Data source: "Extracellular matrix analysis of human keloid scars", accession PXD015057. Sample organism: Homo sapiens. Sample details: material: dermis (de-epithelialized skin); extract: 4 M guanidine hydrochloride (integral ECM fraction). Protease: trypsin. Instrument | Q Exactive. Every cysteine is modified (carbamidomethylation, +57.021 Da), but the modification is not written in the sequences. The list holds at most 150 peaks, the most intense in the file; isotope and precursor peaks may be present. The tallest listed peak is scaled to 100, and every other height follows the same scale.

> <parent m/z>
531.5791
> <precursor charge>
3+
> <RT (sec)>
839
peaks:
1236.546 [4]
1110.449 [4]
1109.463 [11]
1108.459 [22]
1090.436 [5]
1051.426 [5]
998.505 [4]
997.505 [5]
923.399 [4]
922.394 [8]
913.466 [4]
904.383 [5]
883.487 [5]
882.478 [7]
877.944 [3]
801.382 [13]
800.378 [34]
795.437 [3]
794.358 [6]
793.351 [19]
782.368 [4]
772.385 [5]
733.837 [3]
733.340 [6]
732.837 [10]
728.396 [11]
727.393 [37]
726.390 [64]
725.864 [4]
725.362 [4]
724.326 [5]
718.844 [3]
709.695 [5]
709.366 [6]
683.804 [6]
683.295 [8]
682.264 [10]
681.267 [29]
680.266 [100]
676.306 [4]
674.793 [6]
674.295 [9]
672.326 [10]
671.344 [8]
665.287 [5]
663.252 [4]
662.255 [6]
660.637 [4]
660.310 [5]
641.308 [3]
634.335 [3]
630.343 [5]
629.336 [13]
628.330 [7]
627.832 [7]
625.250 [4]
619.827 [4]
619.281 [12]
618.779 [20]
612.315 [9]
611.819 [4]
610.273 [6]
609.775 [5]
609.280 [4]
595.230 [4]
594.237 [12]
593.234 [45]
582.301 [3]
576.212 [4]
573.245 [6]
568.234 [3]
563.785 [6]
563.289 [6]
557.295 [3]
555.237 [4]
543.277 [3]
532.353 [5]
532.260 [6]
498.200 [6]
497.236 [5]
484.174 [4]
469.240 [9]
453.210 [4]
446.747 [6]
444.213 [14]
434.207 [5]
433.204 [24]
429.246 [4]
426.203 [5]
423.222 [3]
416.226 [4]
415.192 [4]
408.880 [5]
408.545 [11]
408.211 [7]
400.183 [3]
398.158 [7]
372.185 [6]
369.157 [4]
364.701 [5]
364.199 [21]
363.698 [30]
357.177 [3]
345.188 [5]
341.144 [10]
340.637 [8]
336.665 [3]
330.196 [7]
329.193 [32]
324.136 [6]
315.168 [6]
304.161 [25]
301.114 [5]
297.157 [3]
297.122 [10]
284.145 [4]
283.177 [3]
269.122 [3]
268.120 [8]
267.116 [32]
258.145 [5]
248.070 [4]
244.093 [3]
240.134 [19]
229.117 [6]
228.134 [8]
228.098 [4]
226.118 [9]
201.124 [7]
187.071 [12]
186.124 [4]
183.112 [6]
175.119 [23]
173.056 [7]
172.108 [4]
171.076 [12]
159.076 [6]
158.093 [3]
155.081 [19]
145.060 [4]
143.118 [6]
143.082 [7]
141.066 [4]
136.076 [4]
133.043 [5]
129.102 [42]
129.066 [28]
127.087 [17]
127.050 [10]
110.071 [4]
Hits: {"GAVEKGEELSCEER": "99%"}
Modified residues: only the fixed ones; Elemental formula: C63H105N19O27S; Monoisotopic mass: 1591.7148 Da; Precursor mass error: +0.4 ppm; Intensity explained: 45%; Cleavages seen: 11 of 13; Protein: 14-3-3 protein sigma (SFN, P31947); Location: 28-41; Species: Homo sapiens; Precursor neutral mass: 1591.715 Da; Residues whose order the peaks leave open: G1-A2, G6-E7
Peaks accounted for: 129.066 b2 | 133.043 immonium C(cam) | 158.093 y1-NH3 | 159.076 int GE-CO | 175.119 y1 | 183.112 int LS-H2O | 186.124 int KG | 187.071 int GE | 201.124 int LS | 228.134 b3 | 229.117 int VE | 240.134 int EK-H2O | 248.070 int SC | 258.145 int EK | 297.122 y4++ | 297.157 int EKG-H2O | 304.161 y2 | 315.168 int EKG | 340.637 y5++ | 357.177 b4 | 415.192 y3-H2O | 433.204 y3 | 434.207 y3 iso1 | 576.212 y4-NH3 | 593.234 y4 | 594.237 y4 iso1 | 609.775 y10-H2O++ | 610.273 y10-H2O++ iso1 | 618.779 y10++ | 619.281 y10++ iso1 | 662.255 y5-H2O | 674.295 y11-H2O++ | 674.793 y11-H2O++ iso1 | 680.266 y5 | 681.267 y5 iso1 | 683.295 y11++ | 724.326 y12-NH3++ | 732.837 y12++ | 733.340 y12++ iso1 | 733.837 y12++ iso2 | 772.385 a8 | 782.368 b8-H2O | 793.351 y6 | 794.358 y6 iso1 | 800.378 b8 | 801.382 b8 iso1 | 904.383 y7-H2O | 913.466 b9 | 922.394 y7 | 923.399 y7 iso1 | 1108.459 y9 | 1109.463 y9 iso1 | 1236.546 y10